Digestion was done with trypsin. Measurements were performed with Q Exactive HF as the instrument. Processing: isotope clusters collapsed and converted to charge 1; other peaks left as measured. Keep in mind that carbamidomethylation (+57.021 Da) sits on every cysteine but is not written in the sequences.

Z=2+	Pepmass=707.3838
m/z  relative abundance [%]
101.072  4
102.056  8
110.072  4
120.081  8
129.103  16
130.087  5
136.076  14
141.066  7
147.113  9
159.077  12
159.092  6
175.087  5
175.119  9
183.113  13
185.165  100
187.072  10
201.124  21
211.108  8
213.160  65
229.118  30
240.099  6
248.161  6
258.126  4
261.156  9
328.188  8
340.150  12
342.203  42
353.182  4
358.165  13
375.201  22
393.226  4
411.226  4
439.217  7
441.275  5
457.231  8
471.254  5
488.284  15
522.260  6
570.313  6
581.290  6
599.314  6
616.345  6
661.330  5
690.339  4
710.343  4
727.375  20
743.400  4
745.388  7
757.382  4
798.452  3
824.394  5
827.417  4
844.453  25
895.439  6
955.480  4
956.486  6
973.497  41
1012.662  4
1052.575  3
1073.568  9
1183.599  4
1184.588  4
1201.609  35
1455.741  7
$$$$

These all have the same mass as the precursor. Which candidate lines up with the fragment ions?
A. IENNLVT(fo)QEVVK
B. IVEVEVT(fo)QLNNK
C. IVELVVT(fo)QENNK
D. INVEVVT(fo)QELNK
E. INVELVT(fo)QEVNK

B, which is IVEVEVT(fo)QLNNK. b and y ions matched in the spectrum: 1 for A, 13 for B, 6 for C, 2 for D and 2 for E.

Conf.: high, 90%
Annotation: 101.072 immonium Q; 102.056 immonium E; 129.103 y1-H2O; 130.087 y1-NH3; 147.113 y1; 185.165 a2; 201.124 int. VE-CO; 211.108 int. VE-H2O; 213.160 b2; 229.118 int. VE; 261.156 y2; 328.188 int. VEV; 342.203 b3; 375.201 y3; 441.275 b4; 457.231 int. VEVE; 471.254 y4-NH3; 488.284 y4; 570.313 b5; 599.314 y5-NH3; 616.345 y5; 727.375 y6-H2O; 745.388 y6; 844.453 y7; 955.480 y8-H2O; 973.497 y8; 1183.599 y10-H2O; 1184.588 y10-NH3; 1201.609 y10